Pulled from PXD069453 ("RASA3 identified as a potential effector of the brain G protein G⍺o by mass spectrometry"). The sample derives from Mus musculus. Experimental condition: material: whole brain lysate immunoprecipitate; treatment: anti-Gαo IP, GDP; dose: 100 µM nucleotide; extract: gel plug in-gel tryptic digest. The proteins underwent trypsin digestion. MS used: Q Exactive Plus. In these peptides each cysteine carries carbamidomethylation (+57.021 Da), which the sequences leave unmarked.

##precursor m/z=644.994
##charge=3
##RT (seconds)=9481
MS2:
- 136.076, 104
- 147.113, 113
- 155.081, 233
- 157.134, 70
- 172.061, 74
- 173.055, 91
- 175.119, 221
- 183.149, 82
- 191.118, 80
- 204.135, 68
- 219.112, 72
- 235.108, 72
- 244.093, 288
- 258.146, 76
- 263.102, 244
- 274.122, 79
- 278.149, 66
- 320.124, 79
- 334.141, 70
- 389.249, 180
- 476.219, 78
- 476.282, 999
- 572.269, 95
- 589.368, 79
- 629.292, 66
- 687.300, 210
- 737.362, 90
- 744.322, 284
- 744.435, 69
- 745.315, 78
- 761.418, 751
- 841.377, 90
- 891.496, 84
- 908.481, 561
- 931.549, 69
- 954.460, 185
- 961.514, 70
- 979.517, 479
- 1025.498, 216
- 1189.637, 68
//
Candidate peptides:
1. GPPTFEDPLAFDGLSLTR (confident, 99%)
Bonds covered: 11 of 17
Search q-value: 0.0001
From protein: Ecotropic viral integration site 5 like (Evi5l, H3BKQ3)
Protein positions: 719-736
Neutral mass: 1931.960 Da
Order not shown by the fragments: G1-P2, P3-E6, D12-G13, L16-T17
Assigned peaks: y1 at 175.119, y3 at 389.249, y4 at 476.282, y5 at 589.368, y7 at 761.418, y8 at 908.481, y9 at 979.517, y11 at 1189.637, b2 at 155.081, b6 at 629.292, b7 at 744.322, b8 at 841.377, b9 at 954.460, b10 at 1025.498, y9-H2O at 961.514, int. DG at 173.055, int. AF-CO at 191.118, int. AF at 219.112, int. FD-CO at 235.108, int. GLS at 258.146, int. FD at 263.102, int. FDG at 320.124, int. AFD at 334.141, int. PPTFE at 572.269, int. PPTFED at 687.300